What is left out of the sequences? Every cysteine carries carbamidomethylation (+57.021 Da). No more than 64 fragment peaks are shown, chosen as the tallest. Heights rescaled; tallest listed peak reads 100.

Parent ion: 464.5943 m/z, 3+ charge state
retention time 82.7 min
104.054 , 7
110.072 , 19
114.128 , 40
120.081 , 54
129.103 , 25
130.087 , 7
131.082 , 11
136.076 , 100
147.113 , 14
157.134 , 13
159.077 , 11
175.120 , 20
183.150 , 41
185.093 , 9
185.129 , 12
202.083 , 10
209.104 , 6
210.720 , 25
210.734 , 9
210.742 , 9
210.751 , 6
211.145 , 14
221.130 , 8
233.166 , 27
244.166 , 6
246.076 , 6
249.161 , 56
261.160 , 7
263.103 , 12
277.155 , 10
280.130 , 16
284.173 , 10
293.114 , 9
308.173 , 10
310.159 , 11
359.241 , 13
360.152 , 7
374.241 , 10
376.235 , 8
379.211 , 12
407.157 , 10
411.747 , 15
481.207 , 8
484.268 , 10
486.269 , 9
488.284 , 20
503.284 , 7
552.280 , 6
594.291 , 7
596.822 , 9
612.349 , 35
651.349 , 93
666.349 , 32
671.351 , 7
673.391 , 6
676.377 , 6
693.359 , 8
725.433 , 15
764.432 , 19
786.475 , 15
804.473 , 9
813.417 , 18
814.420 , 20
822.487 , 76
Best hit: ASNSPIPLGSLAHK [high, 99%]
PTMs: none | Formula: C61H102N18O19 | Matched intensity: 23% | Bonds covered: 7 of 13 | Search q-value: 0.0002 | Observed mass: 1390.761 Da | Specificity: one end was not made by the enzyme
Identified fragments: 110.072 H immonium | 129.103 y1-H2O | 130.087 y1-NH3 | 131.082 a2 | 147.113 y1 | 159.077 b2 | 284.173 y2 | 360.152 b4 | 411.747 y8^2 | 552.280 b6-H2O | 612.349 y6 | 725.433 y7 | 804.473 y8-H2O | 822.487 y8

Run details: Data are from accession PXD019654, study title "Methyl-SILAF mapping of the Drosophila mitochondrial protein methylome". In terms of species, the sample is from Drosophila melanogaster. Digestion protease: trypsin. The method of fragmentation was HCD.